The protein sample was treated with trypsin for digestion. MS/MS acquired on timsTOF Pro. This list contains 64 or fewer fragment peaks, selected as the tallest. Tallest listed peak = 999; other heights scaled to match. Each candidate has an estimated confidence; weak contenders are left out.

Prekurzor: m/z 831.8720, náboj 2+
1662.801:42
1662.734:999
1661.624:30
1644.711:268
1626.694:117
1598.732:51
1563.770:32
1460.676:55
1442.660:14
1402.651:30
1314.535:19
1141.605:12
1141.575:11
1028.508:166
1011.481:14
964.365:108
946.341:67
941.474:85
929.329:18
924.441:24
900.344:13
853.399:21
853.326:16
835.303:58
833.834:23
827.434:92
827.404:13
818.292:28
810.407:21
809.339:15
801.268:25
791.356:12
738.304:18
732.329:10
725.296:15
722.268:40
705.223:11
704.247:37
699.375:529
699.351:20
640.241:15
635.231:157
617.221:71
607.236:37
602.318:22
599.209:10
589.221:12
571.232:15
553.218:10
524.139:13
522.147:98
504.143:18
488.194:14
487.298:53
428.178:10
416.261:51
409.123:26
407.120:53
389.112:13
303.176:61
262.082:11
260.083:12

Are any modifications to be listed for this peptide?
Yes, it is modified: oxidation on M4.

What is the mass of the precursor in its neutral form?
A neutral mass of 1661.729 Da follows from (m/z − 1.00728) × 2.

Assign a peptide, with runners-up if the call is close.
DSGM[+15.9949]DLSNQPDAIQR
Confidence: 99%

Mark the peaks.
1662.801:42 n/a
1662.734:999 precursor
1661.624:30 n/a
1644.711:268 n/a
1626.694:117 n/a
1598.732:51 n/a
1563.770:32 n/a
1460.676:55 y13
1442.660:14 y13-H2O
1402.651:30 n/a
1314.535:19 n/a
1141.605:12 n/a
1141.575:11 n/a
1028.508:166 y9
1011.481:14 y9-NH3
964.365:108 b9
946.341:67 n/a
941.474:85 y8
929.329:18 n/a
924.441:24 y8-NH3
900.344:13 n/a
853.399:21 n/a
853.326:16 n/a
835.303:58 n/a
833.834:23 n/a
827.434:92 y7
827.404:13 n/a
818.292:28 b8-H2O
810.407:21 y7-NH3
809.339:15 n/a
801.268:25 n/a
791.356:12 n/a
738.304:18 n/a
732.329:10 n/a
725.296:15 n/a
722.268:40 b7
705.223:11 n/a
704.247:37 b7-H2O
699.375:529 y6
699.351:20 n/a
640.241:15 n/a
635.231:157 b6
617.221:71 b6-H2O
607.236:37 a6
602.318:22 y5
599.209:10 n/a
589.221:12 n/a
571.232:15 b6-CH4SO
553.218:10 n/a
524.139:13 n/a
522.147:98 b5
504.143:18 b5-H2O
488.194:14 n/a
487.298:53 y4
428.178:10 n/a
416.261:51 y3
409.123:26 n/a
407.120:53 b4
389.112:13 b4-H2O
303.176:61 y2
262.082:11 n/a
260.083:12 b3

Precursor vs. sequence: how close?
Theoretical m/z 831.8730; mass error -1.2 ppm.

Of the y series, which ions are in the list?
y2, y3, y4, y5, y6, y7, y8, y9 and y13.